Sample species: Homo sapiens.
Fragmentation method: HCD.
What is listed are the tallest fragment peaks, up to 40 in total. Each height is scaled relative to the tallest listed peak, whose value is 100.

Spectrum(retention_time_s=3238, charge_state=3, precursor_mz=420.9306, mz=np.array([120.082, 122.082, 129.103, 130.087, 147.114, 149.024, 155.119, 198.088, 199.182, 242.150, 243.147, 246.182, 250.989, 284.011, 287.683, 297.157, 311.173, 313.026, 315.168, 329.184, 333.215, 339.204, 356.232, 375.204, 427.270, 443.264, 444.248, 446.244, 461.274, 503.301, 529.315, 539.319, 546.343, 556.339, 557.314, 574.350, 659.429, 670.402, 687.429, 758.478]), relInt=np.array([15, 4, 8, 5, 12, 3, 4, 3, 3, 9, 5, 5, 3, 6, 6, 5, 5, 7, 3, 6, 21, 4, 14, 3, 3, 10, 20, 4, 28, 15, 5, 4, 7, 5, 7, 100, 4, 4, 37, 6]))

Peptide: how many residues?
11 amino acid residues.

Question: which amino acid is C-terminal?
The residue is lysine (K).

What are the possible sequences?
KNIFAILQSVK [almost certain, 99%]

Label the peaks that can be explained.
120.082: immonium F | 129.103: y1-18 | 130.087: y1-17 | 147.114: y1 | 242.150: int. LQ | 243.147: b2 | 246.182: y2 | 287.683: y5^2 | 297.157: int. QSV-18 | 311.173: int. LQS-18 | 315.168: int. QSV | 329.184: int. LQS | 333.215: y3 | 339.204: b3-17 | 356.232: b3 | 375.204: int. NIF | 443.264: y4-18 | 444.248: y4-17 | 446.244: int. NIFA | 461.274: y4 | 503.301: b4 | 557.314: b5-17 | 659.429: a6 | 670.402: b6-17 | 687.429: b6 | 758.478: y7

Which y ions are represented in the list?
y1, y2, y3, y4, y5 and y7.

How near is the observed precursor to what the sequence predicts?
The calculated m/z equals 420.9273; accordingly, the error equals +7.8 ppm.

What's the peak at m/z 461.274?
Peak at m/z 461.274, assigned y4: the last 4 residues (QSVK), charge 1+.

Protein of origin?
Parafibromin (CDC73, Q6P1J9), residues 247 to 257.